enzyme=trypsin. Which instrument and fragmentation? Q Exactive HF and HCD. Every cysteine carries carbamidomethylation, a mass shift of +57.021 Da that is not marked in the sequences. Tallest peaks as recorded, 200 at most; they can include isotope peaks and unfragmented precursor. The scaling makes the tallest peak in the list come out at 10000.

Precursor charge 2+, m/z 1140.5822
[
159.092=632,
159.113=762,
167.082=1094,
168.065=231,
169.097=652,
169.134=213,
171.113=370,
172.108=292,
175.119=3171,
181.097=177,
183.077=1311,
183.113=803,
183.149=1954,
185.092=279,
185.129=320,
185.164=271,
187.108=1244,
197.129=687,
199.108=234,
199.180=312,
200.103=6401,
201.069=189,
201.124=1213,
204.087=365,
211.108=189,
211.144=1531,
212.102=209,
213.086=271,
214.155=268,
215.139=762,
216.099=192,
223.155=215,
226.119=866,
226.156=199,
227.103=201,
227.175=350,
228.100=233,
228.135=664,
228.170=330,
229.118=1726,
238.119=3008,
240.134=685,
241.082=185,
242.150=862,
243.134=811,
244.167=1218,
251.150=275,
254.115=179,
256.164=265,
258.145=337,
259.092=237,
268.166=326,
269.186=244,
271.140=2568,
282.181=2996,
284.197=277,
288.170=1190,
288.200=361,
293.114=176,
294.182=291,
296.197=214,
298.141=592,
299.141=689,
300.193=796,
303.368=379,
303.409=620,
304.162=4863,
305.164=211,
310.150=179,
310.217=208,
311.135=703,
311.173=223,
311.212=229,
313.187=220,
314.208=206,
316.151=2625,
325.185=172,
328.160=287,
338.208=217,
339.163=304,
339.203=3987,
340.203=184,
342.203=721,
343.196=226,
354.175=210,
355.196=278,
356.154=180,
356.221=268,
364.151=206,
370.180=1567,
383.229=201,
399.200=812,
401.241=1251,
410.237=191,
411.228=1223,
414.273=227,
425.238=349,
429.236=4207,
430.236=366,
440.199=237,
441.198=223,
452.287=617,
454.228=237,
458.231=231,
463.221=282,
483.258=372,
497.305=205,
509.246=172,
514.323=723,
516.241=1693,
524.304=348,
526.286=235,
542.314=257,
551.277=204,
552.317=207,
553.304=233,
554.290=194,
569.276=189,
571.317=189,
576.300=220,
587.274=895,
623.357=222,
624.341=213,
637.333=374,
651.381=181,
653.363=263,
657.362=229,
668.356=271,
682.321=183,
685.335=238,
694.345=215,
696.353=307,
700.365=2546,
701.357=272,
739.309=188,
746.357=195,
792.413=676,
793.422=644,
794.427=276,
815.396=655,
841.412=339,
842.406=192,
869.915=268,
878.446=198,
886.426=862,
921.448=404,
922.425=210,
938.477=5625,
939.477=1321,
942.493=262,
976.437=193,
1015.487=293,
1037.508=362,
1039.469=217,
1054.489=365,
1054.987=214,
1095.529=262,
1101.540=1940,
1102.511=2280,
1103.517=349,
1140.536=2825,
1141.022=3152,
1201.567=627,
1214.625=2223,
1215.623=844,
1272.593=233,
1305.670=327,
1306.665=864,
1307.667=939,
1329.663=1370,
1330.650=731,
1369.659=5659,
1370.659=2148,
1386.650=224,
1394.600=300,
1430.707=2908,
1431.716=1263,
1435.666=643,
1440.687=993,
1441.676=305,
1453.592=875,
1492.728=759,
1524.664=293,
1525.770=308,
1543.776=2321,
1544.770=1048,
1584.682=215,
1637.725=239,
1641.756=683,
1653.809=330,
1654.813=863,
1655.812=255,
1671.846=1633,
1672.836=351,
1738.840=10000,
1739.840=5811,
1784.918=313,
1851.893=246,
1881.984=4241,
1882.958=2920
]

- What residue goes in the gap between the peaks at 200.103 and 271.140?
  Delta = 71.037; match: alanine (A) (residue mass 71.037).

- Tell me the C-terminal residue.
  R = arginine.

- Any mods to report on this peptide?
  No modifications to list.

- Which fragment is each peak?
    175.119 y1
  288.200 y2
  552.317 y4
  653.363 y5
  841.412 y7
  938.477 y8
  1101.540 y9
  1214.625 y10
  1329.663 y11
  1430.707 y12
  1543.776 y13
  1671.846 y14
  1784.918 y15
  1881.984 y16
  200.103 b2
  271.140 b3
  399.200 b4
  921.448 y8-NH3
  1525.770 y13-H2O
  1653.809 y14-H2O
  1654.813 y14-NH3
  183.077 b2-NH3
  254.115 b3-NH3
  172.108 a2
  325.185 internal-QLT-H2O
  328.160 internal-QAQ
  339.203 internal-QPI
  343.196 internal-QLT
  410.237 internal-AQPI
  452.287 internal-PIQL
  939.477 y8 iso1
  1215.623 y10 iso1
  1431.716 y12 iso1
  1544.770 y13 iso1
  1655.812 y14-NH3 iso1
  1672.836 y14 iso1

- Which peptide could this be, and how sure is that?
  AQAQPIQLTDLYPGMTYTLR - 0.99

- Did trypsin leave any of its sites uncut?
  None.